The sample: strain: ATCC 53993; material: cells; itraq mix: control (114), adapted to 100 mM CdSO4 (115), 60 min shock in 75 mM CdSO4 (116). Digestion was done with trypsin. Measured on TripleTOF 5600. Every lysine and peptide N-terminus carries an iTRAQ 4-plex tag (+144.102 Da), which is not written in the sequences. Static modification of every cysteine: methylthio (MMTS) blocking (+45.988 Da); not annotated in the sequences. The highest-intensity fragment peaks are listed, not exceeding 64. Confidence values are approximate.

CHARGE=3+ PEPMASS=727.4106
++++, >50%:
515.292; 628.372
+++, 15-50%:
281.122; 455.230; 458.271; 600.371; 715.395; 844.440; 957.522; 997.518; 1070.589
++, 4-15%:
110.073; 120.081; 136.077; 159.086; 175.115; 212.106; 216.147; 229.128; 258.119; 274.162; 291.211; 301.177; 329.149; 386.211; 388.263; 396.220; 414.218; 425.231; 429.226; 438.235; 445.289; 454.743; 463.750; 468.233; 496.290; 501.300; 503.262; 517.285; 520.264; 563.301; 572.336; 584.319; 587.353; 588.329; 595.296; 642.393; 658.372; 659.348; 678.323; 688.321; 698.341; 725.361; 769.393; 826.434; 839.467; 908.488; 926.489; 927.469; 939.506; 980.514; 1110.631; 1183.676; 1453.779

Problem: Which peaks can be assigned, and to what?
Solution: 175.115 is y1, 216.147 is b1, 386.211 is y3-NH3, 414.218 is y8-NH3 2+, 458.271 is b3, 515.292 is b4, 587.353 is y5, 628.372 is b5, 658.372 is y6, 715.395 is y7, 826.434 is y8-H2O, 839.467 is b7, 844.440 is y8, 908.488 is b8-H2O, 926.489 is b8, 939.506 is y9-H2O, 957.522 is y9, 980.514 is b9-NH3, 997.518 is b9, 1110.631 is b10, 1183.676 is y11

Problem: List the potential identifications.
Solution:
#1 ALEGLPNSALLIEGAAILDR	0.99

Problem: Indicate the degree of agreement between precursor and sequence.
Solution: Compared with the calculated m/z (727.4184), the error amounts to -10.7 ppm.

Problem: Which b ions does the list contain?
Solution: b1, b3, b4, b5, b7, b8, b9 and b10.

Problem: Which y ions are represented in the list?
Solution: y1, y5, y6, y7, y8, y9 and y11.